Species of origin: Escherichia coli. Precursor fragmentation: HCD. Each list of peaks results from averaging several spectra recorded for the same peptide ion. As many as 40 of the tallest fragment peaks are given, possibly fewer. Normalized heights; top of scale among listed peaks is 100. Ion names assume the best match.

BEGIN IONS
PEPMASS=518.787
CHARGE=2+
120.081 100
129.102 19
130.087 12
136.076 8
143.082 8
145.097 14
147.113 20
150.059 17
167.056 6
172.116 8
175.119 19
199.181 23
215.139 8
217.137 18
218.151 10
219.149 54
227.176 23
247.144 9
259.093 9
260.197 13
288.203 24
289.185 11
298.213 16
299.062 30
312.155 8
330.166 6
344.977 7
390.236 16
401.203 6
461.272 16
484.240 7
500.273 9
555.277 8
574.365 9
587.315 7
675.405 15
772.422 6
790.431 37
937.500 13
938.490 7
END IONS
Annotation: 120.081 = imm F, 129.102 = y1-H2O, 130.087 = y1-NH3, 143.082 = int. AA, 147.113 = y1, 215.139 = int. TL, 218.151 = y2, 219.149 = a2, 247.144 = b2, 289.185 = y3, 312.155 = int. DTL-H2O, 330.166 = int. DTL, 390.236 = y4, 401.203 = int. DTLA, 461.272 = y5, 675.405 = y7, 772.422 = y8-H2O, 790.431 = y8, 937.500 = y9, 938.490 = y9 isotope
Peptide call: VFDTLATAAK
Estimated confidence: confident, 99%
Modifications: none; Organism: Escherichia coli